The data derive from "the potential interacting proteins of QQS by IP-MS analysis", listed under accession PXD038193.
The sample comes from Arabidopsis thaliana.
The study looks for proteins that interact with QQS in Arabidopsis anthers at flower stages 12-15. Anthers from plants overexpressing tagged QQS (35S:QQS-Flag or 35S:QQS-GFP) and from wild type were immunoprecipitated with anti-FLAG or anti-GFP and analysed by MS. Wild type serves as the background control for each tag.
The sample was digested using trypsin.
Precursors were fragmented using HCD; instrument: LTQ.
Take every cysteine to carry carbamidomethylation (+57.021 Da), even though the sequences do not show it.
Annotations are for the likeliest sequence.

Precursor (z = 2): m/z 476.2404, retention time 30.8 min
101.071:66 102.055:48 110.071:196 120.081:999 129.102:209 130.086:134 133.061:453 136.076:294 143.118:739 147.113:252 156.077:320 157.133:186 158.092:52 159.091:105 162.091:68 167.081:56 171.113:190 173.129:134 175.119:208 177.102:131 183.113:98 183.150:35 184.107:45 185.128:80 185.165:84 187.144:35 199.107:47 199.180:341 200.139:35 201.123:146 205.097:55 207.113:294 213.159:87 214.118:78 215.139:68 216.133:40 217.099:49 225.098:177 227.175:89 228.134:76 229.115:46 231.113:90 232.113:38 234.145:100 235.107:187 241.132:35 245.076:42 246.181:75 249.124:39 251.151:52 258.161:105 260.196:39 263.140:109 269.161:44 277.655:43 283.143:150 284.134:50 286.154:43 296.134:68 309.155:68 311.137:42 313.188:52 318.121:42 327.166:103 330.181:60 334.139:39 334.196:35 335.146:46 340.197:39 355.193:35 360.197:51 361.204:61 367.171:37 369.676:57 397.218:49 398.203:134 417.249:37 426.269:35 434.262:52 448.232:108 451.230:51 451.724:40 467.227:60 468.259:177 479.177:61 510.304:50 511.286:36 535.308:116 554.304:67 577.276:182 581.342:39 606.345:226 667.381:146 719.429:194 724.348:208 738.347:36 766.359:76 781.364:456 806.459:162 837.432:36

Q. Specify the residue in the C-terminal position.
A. Arginine, i.e. R.

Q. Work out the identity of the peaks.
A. 175.119 (y1) | 335.146 (y2) | 448.232 (y3) | 577.276 (y4) | 724.348 (y5) | 781.364 (y6) | 171.113 (b2) | 228.134 (b3) | 158.092 (y1-NH3) | 318.121 (y2-NH3) | 143.118 (a2) | 200.139 (a3) | 334.139 (internal-GFE) | 102.055 (Imm-E) | 120.081 (Imm-F)

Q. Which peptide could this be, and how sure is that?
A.
1. GIGFEICR (almost certain, 99%)

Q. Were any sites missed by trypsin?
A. None were missed.

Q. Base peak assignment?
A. Ion: Imm-F. m/z: 120.081. Corresponds to the immonium ion of phenylalanine.